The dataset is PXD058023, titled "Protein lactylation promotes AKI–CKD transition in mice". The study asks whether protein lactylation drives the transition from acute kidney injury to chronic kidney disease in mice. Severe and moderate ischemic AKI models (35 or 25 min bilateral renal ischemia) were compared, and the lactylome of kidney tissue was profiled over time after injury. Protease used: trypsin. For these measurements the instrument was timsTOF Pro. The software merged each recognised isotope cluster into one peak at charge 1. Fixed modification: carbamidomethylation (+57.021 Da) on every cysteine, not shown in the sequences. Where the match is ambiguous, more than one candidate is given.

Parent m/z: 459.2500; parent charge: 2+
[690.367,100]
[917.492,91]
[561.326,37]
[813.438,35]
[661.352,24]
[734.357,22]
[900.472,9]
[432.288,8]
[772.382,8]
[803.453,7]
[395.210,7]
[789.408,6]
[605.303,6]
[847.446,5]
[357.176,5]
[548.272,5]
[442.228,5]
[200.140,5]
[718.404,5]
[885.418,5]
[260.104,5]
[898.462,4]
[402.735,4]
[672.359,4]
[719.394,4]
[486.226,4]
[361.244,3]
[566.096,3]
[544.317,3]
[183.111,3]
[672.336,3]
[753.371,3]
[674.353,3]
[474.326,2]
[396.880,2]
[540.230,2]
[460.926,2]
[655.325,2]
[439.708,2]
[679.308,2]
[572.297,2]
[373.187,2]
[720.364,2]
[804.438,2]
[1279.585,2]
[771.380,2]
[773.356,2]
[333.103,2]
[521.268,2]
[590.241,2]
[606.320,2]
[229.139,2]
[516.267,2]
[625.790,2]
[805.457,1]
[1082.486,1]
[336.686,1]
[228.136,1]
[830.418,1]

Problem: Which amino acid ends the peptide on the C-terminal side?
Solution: Lysine, written K.

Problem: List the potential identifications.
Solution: NLEEAK[+86.0368]K
Estimated confidence: 0.85
Alternative assignments: NLEEAKK[+86.0368] [0.05]

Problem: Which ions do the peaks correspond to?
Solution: 361.244: y2+, 432.288: y3+, 561.326: y4+, 690.367: y5+, 803.453: y6+, 228.136: b2+, 357.176: b3+, 486.226: b4+, 771.380: b6+, 672.359: y5-H2O+, 336.686: y5-H2O++, 540.230: b5-NH3+, 753.371: b6-H2O+, 200.140: a2+, 917.492: precursor+

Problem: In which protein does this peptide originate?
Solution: Asparagine--tRNA ligase, cytoplasmic (Nars1, Q8BP47), residues 105 to 111.